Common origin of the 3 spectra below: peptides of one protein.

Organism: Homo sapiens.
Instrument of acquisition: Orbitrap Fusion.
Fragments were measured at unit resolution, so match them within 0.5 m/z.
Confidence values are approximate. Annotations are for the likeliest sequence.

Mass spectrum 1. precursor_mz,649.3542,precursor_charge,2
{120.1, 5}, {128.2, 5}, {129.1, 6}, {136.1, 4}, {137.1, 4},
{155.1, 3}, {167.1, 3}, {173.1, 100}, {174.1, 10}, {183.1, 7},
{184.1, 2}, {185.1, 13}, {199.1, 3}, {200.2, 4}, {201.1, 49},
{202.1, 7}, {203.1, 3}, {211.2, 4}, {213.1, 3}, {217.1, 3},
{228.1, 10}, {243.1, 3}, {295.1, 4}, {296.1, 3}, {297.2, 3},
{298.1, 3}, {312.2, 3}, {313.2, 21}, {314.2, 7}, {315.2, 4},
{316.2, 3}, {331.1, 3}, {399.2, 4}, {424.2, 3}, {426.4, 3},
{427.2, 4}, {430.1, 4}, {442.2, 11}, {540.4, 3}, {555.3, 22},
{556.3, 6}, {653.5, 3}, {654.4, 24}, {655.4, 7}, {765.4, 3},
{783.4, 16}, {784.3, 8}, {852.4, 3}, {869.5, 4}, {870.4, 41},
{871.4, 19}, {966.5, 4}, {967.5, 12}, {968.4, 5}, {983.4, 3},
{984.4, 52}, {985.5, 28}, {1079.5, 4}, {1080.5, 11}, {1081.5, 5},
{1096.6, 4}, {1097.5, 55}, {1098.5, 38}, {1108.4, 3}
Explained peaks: 185.1 y1 +R(+10.01), 313.2 y2 +Q, 442.2 y3 +E, 555.3 y4 +L, 654.4 y5 +V, 783.4 y6 +E, 870.4 y7 +S, 984.4 y8 +N, 1097.5 y9 +L, 201.1 b2 +TV, 314.2 b3 +L, 167.1 y1-H2O, 295.1 y2-H2O, 424.2 y3-H2O, 765.4 y6-H2O, 852.4 y7-H2O, 966.5 y8-H2O, 1079.5 y9-H2O, 1080.5 y9-NH3, 183.1 b2-H2O, 1096.6 b10-NH3, 173.1 a2, 967.5 b9-H2O or y8-NH3, 556.3 y4 isotope, 655.4 y5 isotope, 784.3 y6 isotope, 871.4 y7 isotope, 1081.5 y9-NH3 isotope, 1098.5 y9 isotope
Top candidate: TVLNSEVLEQR(+10.01)
Confidence: 0.99

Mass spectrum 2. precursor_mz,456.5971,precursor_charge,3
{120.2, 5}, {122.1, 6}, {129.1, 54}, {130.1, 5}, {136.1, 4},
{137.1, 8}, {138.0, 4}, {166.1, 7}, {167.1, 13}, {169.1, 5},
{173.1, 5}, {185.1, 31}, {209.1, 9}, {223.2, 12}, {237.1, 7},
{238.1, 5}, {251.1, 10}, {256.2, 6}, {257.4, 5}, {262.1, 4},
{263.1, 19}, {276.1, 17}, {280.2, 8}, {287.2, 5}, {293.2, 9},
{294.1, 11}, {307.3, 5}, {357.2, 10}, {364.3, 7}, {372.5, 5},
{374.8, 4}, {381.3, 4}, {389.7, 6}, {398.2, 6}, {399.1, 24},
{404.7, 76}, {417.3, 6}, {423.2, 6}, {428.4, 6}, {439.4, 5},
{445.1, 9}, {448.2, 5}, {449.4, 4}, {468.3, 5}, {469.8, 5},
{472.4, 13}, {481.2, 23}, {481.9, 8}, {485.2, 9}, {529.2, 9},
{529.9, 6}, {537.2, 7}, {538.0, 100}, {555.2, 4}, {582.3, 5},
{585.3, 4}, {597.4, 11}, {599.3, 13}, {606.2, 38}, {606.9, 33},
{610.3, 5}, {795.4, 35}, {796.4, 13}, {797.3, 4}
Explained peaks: 185.1 y1 +R(+10.01), 256.2 y2 +A, 357.2 y3 +T, 485.2 y4 +Q, 599.3 y5 +N, 795.4 y7 +PV, 398.2 y7++, 481.2 y8++ +R(+10.01), 538.0 y9++ +L, 606.2 y10++ +H, 404.7 y10+++, 294.1 b3 +GVH, 167.1 y1-H2O, 468.3 y4-NH3, 582.3 y5-NH3, 472.4 y8-H2O++, 597.4 y10-H2O++, 276.1 b3-H2O, 129.1 a2, 796.4 y7 isotope
Top candidate: GVHLR(+10.01)PVNQTAR(+10.01)
Confidence: 0.99

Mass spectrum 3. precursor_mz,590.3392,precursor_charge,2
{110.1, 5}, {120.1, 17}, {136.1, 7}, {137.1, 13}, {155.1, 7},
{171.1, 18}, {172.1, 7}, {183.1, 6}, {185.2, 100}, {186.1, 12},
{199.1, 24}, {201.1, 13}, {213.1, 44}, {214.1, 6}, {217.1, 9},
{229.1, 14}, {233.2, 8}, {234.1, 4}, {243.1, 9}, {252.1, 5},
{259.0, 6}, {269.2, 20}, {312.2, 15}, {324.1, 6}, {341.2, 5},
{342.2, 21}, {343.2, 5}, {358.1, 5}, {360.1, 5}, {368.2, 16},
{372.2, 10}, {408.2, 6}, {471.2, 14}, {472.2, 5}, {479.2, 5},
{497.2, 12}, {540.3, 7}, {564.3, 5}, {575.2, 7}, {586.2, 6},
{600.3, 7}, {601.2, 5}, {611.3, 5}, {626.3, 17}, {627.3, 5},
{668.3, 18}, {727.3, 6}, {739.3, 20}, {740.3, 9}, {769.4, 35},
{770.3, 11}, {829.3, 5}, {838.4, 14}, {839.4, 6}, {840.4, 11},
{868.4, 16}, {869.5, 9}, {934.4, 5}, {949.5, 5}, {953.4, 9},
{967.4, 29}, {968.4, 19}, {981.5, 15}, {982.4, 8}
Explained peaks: 155.1 y1 +K(+8.01), 269.2 y2 +N, 368.2 y3 +V, 497.2 y4 +E, 626.3 y5 +E, 739.3 y6 +I, 838.4 y7 +V, 967.4 y8 +E, 213.1 b2 +LV, 342.2 b3 +E, 137.1 y1-H2O, 252.1 y2-NH3, 479.2 y4-H2O, 949.5 y8-H2O, 324.1 b3-H2O, 185.2 a2, 627.3 y5 isotope, 740.3 y6 isotope, 839.4 y7 isotope, 968.4 y8 isotope
Top candidate: LVEVIEEVNK(+8.01)
Confidence: 0.99

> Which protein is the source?
Shootin-1 (SHTN1, A0MZ66).

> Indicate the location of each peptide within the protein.
LVEVIEEVNK (172-181), TVLNSEVLEQR (187-197), GVHLRPVNQTAR (420-431).

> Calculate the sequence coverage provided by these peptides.
Coverage 5% (33/631 residues).